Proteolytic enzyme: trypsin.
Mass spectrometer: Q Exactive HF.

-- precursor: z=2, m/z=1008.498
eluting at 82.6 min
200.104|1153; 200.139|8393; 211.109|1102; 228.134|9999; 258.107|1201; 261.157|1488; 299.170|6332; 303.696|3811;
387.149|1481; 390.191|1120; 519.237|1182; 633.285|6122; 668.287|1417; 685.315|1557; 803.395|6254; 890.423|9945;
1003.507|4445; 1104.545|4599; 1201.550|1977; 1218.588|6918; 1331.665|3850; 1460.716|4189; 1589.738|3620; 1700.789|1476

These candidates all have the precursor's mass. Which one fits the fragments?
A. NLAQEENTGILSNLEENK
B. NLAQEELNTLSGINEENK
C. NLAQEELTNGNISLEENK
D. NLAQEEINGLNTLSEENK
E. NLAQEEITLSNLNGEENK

Answer: B
Matching the b and y ions to the spectrum gives 9 for A, 15 for B, 11 for C, 11 for D and 11 for E.

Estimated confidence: very strong
Peak labels:
- 261.157: y2
- 390.191: y3
- 519.237: y4
- 633.285: y5
- 803.395: y7
- 890.423: y8
- 1003.507: y9
- 1104.545: y10
- 1218.588: y11
- 1331.665: y12
- 1460.716: y13
- 1589.738: y14
- 228.134: b2
- 299.170: b3
- 685.315: b6
- 1201.550: y11-NH3
- 1700.789: y15-NH3
- 211.109: b2-NH3
- 668.287: b6-NH3
- 200.139: a2
- 200.104: internal AQ
- 258.107: internal QE
- 387.149: internal QEE